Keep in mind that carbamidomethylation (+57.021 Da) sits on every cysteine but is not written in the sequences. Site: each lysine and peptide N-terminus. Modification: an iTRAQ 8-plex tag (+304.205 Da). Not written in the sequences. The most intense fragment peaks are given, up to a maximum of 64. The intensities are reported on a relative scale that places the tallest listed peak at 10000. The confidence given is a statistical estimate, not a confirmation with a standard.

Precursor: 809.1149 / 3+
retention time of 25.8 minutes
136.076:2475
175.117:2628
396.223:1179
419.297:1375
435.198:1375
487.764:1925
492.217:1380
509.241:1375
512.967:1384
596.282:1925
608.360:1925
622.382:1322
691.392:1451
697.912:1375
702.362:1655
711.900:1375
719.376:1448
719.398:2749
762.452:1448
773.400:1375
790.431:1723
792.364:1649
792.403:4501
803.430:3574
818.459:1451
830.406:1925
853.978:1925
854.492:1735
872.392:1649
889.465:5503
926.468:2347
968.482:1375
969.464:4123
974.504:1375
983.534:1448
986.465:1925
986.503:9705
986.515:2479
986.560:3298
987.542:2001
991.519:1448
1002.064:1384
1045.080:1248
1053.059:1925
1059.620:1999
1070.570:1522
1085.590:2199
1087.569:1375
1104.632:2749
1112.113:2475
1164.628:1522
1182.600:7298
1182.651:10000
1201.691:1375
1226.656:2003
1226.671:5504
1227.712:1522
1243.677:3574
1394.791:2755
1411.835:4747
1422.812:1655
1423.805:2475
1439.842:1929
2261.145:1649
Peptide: REEAPSLRPVPPPVSGGGYR - 99%
Elemental formula: C100[13C]7H173N32[15N]O31
Monoisotopic mass: 2424.3180 Da
Error: +2.0 ppm
Bond coverage: 11 of 19
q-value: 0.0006
From protein: Fibrinogen beta chain (FGB, A0ABI7Z0Z5)
Protein's organism: Felis catus
Order not shown by the fragments: R1-E3, P5-S6, L7-P9, P13-V14, G17-Y19
Marked peaks:
imm. Y 136.08
y1 175.12
y4-NH3 435.20
b6++ 487.76
y5-NH3 492.22
y5 509.24
y6 596.28
a3 691.39
b3-NH3 702.36
b10-NH3++ 711.90
b3 719.40
b4-NH3 773.40
b4 790.43
y8 792.40
parent-NH3+++ 803.43
y16++ 818.46
y17++ 853.98
y9 889.47
y10-H2O 968.48
y10-NH3 969.46
b6 974.50
y10 986.50
b16++ 987.54
b7-NH3 1070.57
y11 1085.59
y12-H2O 1164.63
b8-NH3 1226.67
a10 1411.84
b10-NH3 1422.81
b10-NH3 13C 1423.81
b10 1439.84

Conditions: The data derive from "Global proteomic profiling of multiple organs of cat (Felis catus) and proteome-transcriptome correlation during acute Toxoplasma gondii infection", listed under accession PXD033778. Source species: Felis catus. Experimental condition: time: 7 days post-infection. Protein digestion was performed with trypsin. Spectra from TripleTOF 5600.